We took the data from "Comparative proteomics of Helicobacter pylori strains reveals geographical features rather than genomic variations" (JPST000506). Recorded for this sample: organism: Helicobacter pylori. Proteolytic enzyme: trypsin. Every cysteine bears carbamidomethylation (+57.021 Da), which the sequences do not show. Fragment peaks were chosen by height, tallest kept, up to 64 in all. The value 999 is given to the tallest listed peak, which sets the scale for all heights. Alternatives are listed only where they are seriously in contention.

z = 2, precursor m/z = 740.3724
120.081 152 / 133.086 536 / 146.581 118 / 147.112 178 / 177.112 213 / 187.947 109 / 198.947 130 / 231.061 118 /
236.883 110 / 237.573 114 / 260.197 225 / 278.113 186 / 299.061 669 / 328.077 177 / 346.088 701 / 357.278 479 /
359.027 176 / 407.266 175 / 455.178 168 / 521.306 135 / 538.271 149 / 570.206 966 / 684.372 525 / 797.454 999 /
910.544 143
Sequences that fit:
#1 [Gln->pyro-Glu]-QLDDDIIYNFLK (confident, 99%)
Modified residues: cyclisation to pyroglutamate on the N-terminus; Theoretical neutral mass: 1478.7293 Da; Intensity explained: 61%; Residues whose order the peaks leave open: Q1-D4
Assigned peaks: y1 = 147.112, y2 = 260.197, y3 = 407.266, y4 = 521.306, y5 = 684.372, y6 = 797.454, y7 = 910.544, b4 = 455.178, b5 = 570.206, int DD = 231.061, int YN = 278.113, int DDD = 346.088, imm F = 120.081